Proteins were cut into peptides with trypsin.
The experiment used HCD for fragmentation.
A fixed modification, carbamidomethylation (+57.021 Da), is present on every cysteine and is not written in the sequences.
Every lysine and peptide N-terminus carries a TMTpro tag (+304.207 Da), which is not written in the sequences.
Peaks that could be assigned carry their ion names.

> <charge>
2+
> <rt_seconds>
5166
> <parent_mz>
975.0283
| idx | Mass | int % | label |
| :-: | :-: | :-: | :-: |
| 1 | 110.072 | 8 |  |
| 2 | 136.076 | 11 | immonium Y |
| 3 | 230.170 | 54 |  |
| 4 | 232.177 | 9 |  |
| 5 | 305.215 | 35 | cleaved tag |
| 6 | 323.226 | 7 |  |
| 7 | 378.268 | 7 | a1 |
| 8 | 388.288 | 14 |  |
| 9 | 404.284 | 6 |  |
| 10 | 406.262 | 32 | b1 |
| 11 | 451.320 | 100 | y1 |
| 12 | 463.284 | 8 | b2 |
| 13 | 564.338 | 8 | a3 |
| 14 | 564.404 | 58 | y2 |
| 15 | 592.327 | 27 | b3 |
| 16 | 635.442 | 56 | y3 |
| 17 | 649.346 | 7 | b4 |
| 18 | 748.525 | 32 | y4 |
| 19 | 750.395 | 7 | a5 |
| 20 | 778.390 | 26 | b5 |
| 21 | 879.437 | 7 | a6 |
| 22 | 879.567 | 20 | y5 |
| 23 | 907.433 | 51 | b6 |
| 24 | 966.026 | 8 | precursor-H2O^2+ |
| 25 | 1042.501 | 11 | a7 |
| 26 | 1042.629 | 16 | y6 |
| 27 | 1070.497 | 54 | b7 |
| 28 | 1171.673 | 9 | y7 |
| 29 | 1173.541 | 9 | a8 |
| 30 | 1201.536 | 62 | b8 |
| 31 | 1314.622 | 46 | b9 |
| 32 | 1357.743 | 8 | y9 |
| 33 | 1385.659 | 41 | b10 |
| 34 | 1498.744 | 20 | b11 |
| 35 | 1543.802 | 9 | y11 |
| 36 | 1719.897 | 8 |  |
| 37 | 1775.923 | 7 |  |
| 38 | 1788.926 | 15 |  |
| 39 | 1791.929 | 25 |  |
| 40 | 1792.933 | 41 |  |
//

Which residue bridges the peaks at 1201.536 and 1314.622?
Measured gap 113.086 versus residue mass 113.084: a match to leucine or isoleucine (L/I).

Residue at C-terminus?
K (lysine).

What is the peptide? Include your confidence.
TGEGEEYMLALK
Est. probability: 0.99

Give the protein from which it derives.
DNA-directed RNA polymerase III subunit RPC7 (POLR3G, O15318, Homo sapiens), residues 50 to 61.

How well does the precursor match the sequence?
Theory gives m/z 975.0309; the error is then -2.7 ppm.

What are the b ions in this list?
b1, b2, b3, b4, b5, b6, b7, b8, b9, b10 and b11.